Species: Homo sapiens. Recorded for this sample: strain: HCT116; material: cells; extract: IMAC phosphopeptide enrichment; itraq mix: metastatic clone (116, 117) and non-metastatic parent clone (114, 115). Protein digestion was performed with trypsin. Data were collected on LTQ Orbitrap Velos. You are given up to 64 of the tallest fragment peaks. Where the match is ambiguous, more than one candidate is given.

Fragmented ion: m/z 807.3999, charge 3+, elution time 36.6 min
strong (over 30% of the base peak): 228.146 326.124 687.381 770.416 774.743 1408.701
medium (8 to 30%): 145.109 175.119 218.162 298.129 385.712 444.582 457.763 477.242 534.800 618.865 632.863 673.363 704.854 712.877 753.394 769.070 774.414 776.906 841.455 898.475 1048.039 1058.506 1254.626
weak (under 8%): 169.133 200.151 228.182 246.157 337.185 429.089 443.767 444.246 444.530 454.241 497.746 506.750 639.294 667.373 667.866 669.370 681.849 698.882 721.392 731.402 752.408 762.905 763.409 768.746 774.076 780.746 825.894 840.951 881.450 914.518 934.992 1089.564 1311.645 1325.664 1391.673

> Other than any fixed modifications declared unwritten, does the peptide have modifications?
Yes. Present: an iTRAQ 4-plex tag on the N-terminus, phosphorylation on T1, an iTRAQ 4-plex tag on K6 and carbamidomethylation on C11.

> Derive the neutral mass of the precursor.
Applying (m/z − 1.00728) × 3 yields 2419.178 Da.

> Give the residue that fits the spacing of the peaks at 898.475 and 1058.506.
Gap: 160.031 | Match: cysteine (C) with carbamidomethylation | Residue mass: 160.031

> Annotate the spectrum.
y1 +R = 175.119, y4 +SQS = 477.242, y6 +PV = 673.363, y6(2+) = 337.185, y7 +P = 770.416, y7(2+) = 385.712, y8 +Q = 898.475, y9 +C[Carbamidomethyl] = 1058.506, y11 +PV = 1254.626, y12 +G = 1311.645, y13 +P = 1408.701, y13(2+) = 704.854, y14(2+) +K[iTRAQ4plex] = 840.951, y16(2+) +ST = 934.992, y18(2+) +PE = 1048.039, b1 +[iTRAQ4plex]-T[Phospho] = 326.124, b6(2+) = 506.750, b10(2+) = 681.849, b12(2+) +C[Carbamidomethyl]Q = 825.894, y7-H2O = 752.408, y7-NH3 = 753.394, y8-NH3 = 881.450, y13-NH3 = 1391.673, b3-H3PO4 = 454.241, b6-H3PO4 = 914.518, b6-H3PO4(2+) = 457.763, b6-H2O(2+) = 497.746, b8-H3PO4(2+) = 534.800, b10-H3PO4(2+) = 632.863, b11-H3PO4(2+) = 712.877, b12-H3PO4(2+) = 776.906, a1 = 298.129, prec-H3PO4(3+) = 774.743, internal-PGPVC[Carbamidomethyl]Q = 639.294, internal-PESTK[iTRAQ4plex] = 687.381, whole tag = 145.109, y14(2+) isotope = 841.455

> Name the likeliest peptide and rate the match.
[iTRAQ4plex]-T[Phospho]PESTK[iTRAQ4plex]PGPVC[Carbamidomethyl]QPPVSQSR
ID confidence: 0.99
Alternatives: nothing close

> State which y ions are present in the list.
y1, y4, y6, y7, y8, y9, y11, y12, y13, y14, y16 and y18.

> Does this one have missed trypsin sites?
None.

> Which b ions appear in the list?
b1, b6, b10 and b12.